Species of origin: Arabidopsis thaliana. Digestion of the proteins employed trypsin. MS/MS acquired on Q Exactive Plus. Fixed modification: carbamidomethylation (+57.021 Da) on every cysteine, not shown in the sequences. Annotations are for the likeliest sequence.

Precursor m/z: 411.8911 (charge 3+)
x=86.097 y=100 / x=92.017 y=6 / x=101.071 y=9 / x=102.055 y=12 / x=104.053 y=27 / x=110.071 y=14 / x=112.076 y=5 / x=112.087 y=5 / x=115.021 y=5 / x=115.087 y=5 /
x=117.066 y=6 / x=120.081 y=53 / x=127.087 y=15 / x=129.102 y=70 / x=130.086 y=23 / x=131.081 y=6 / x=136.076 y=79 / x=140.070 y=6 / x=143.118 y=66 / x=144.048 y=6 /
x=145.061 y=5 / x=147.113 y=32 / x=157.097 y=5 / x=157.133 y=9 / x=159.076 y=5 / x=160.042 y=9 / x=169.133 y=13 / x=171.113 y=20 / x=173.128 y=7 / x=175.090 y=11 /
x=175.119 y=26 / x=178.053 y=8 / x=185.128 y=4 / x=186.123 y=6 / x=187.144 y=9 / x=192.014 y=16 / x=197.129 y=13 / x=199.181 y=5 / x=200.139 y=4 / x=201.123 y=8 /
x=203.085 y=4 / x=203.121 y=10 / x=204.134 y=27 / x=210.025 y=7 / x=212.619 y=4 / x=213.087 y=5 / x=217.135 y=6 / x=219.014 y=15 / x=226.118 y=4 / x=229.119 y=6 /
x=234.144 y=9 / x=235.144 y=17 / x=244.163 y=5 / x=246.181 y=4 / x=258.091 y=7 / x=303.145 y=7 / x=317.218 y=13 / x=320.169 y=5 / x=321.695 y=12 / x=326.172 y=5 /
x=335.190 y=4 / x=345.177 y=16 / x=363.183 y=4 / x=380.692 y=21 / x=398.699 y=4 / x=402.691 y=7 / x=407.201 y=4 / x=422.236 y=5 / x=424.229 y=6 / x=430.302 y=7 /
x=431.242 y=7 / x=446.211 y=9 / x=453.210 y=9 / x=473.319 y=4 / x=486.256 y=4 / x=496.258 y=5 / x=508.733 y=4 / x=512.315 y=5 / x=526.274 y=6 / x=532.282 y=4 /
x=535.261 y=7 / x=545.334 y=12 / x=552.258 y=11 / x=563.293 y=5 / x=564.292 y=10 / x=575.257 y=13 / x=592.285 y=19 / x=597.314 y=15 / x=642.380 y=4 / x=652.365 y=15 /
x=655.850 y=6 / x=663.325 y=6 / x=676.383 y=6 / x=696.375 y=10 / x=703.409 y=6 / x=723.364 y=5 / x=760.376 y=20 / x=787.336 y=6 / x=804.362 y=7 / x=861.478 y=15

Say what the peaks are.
{"imm. L/I": 86.097, "imm. Q": 101.071, "imm. R-NH3": 112.087, "y1-H2O": 129.102, "y1-NH3": 130.086, "imm. Y": 136.076, "y1": 147.113, "y2-H2O": 186.123, "y2": 204.134, "b2-NH3": 303.145, "y3": 317.218, "b2": 320.169, "y6²⁺": 321.695, "internal PDL": 326.172, "b6²⁺": 345.177, "b7²⁺": 402.691, "b3": 407.201, "y4": 430.302, "b4": 535.261, "y5": 545.334, "a5": 564.292, "b5-NH3": 575.257, "b5": 592.285, "y6": 642.380, "b7-NH3": 787.336, "b7": 804.362}

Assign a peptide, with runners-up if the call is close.
YRSQGPDLLGK
Confidence in the match: 99%